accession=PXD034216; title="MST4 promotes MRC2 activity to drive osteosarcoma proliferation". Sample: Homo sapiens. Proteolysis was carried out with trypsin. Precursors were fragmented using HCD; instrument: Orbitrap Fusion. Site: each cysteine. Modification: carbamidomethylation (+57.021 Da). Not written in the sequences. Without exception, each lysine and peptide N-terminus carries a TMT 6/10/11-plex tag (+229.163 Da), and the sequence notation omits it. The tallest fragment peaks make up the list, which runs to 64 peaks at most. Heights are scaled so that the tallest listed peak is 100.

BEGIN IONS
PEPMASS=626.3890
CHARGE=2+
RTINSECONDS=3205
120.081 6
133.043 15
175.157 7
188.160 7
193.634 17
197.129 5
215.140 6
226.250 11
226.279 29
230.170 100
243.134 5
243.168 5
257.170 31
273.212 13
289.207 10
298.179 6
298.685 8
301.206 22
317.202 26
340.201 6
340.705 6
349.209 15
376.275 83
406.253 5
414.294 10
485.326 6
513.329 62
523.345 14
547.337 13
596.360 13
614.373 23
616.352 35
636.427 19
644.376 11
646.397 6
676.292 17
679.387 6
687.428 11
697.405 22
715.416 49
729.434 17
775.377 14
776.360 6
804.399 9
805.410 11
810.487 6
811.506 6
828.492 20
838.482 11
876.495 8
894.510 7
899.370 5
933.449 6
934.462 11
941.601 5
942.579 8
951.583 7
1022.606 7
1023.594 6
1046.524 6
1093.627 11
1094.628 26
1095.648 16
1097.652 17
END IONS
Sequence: ALSDLFK, high, 95%
Elemental formula: C53[13C]8H100N10[15N]2O15
Theoretical neutral mass: 1250.7640 Da
Precursor mass error: -0.5 ppm
Source protein: Midasin (MDN1, Q9NU22)
Species: Homo sapiens
Peak labels: 120.081 [imm. F], 230.170 [intact tag], 273.212 [a1+], 301.206 [b1+], 376.275 [y1+], 414.294 [b2+], 523.345 [y2+], 616.352 [b4+], 636.427 [y3+], 729.434 [b5+], 838.482 [y5+], 876.495 [b6+], 951.583 [y6+]